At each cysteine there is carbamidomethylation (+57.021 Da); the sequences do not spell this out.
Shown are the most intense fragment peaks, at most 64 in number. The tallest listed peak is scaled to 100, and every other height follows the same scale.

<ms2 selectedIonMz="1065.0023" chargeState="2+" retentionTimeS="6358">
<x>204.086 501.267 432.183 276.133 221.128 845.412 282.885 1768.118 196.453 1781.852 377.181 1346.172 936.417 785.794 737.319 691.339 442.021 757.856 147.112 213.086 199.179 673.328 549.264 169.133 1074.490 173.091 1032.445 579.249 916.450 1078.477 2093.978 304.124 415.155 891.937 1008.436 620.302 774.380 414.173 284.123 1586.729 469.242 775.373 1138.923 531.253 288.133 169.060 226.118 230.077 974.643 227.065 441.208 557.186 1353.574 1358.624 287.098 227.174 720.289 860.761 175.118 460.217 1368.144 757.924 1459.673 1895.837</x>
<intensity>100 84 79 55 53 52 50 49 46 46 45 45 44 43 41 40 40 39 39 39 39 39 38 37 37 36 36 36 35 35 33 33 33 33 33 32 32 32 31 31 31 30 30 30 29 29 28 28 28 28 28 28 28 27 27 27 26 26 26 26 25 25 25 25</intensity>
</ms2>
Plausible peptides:
1) TFQTAAATAATSAAQGTFQGNN, 90%
PTMs: none | Error: +3.7 ppm | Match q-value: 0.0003 | Protein match: Secretory carrier-associated membrane protein (SCAMP2, A0A671X9Q5) | Residues: 307-328 | Protein's organism: Sparus aurata | Neutral mass: 2127.990 Da
Identified fragments:
a2 221.128
y2-NH3 230.077
y3-NH3 287.098
y3 304.124
b3 377.181
y4-H2O 414.173
y4-NH3 415.155
y4 432.183
b4-H2O 460.217
b5-H2O 531.253
b5 549.264
y5 579.249
b6 620.302
b7-H2O 673.328
b7 691.339
y7-NH3 720.289
y7 737.319
b8-H2O 774.380
b9-H2O 845.412
b10-H2O 916.450
y9 936.417

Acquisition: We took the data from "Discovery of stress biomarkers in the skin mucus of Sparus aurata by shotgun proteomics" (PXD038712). organism=Sparus aurata. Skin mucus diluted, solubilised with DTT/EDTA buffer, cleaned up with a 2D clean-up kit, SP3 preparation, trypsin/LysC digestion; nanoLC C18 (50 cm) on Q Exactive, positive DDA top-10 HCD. Recorded for this sample: material: skin mucus; treatment: hypoxia. The digestion used trypsin. The instrument in this experiment was Q Exactive.